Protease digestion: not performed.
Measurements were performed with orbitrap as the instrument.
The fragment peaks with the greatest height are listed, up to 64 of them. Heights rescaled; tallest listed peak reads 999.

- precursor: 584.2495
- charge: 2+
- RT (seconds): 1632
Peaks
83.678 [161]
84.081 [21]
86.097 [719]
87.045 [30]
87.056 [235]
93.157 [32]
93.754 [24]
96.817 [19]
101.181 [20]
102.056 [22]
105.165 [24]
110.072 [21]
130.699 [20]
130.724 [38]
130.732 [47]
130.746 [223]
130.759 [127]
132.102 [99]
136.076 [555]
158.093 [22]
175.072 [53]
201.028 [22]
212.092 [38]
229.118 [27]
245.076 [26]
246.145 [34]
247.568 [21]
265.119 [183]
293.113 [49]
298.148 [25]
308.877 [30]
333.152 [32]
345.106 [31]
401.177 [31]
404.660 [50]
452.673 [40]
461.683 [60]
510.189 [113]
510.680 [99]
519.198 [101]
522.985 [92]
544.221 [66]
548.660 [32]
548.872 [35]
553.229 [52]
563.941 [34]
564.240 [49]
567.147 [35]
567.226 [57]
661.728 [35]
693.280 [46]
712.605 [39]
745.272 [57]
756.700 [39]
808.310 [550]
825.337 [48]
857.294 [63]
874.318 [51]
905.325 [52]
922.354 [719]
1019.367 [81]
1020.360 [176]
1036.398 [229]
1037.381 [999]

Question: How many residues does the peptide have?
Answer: A total of 9 residues.

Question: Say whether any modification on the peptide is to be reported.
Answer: No, there is none to report.

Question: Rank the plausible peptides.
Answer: YERDEDNNL
Conf.: secure

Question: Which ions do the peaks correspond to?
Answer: 86.097 = immonium L/I, 922.354 = b7+, 136.076 = immonium Y, 808.310 = b6+, 87.056 = immonium N, 1036.398 = b8+, 265.119 = a2+, 510.189 = b8-NH3++, 132.102 = y1+, 1019.367 = b8-NH3+, 461.683 = b7++, 905.325 = b7-NH3+, 404.660 = b6++, 293.113 = b2+, 564.240 = b4+, 693.280 = b5+, 452.673 = b7-H2O++, 246.145 = y2+, 401.177 = ERD internal, 229.118 = y2-NH3+, 245.076 = DE internal, 102.056 = immonium E

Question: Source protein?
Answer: SPARC (SPARC, P09486), residues 179 to 187.

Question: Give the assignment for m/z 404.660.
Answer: The identity of the m/z 404.660 peak is b6++: the first 6 residues (YERDED), charge 2+.

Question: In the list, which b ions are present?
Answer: b2, b4, b5, b6, b7 and b8.